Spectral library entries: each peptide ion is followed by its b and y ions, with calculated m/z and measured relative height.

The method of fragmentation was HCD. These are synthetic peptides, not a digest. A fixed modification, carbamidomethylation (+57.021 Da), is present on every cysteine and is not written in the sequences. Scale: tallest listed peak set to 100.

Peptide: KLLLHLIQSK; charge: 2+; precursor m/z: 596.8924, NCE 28
147.11 ... 33% = y1
234.14 ... 36% = y2
242.19 ... 17% = b2
355.27 ... 22% = b3
362.20 ... 28% = y3
363.22 ... 11% = y6++
419.76 ... 8% = y7++
468.35 ... 25% = b4
475.29 ... 29% = y4
476.30 ... 30% = y8++
480.32 ... 7% = b8++
523.84 ... 9% = b9++
532.84 ... 37% = y9++
588.37 ... 100% = y5
605.41 ... 20% = b5
718.50 ... 24% = b6
725.43 ... 93% = y6
831.58 ... 32% = b7
838.51 ... 65% = y7
951.60 ... 87% = y8
959.64 ... 31% = b8
1046.67 ... 13% = b9
1064.68 ... 51% = y9

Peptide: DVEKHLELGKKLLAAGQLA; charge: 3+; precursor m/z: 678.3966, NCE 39
203.14 ... 100% = y2
215.10 ... 67% = b2
305.15 ... 5% = b5++
344.15 ... 26% = b3
361.70 ... 8% = b6++
426.22 ... 24% = b7++
472.24 ... 9% = b4
575.32 ... 12% = b10++
609.30 ... 23% = b5
639.36 ... 17% = b11++
695.91 ... 17% = b12++
722.38 ... 53% = b6
752.45 ... 24% = b13++
787.97 ... 26% = b14++
823.49 ... 15% = b15++
851.43 ... 38% = b7
852.00 ... 17% = b16++
916.03 ... 11% = b17++
964.51 ... 20% = b8
1021.53 ... 9% = b9
1149.63 ... 11% = b10

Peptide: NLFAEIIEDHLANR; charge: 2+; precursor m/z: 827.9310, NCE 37
175.12 ... 13% = y1
228.13 ... 45% = b2
289.16 ... 7% = y2
360.20 ... 14% = y3
375.20 ... 44% = b3
446.24 ... 6% = b4
473.28 ... 10% = y4
484.25 ... 3% = y8++
575.28 ... 9% = b5
610.34 ... 100% = y5
640.83 ... 2% = y11++
725.37 ... 24% = y6
854.41 ... 32% = y7
967.50 ... 46% = y8
1080.58 ... 28% = y9
1209.62 ... 25% = y10
1280.66 ... 36% = y11
1427.73 ... 21% = y12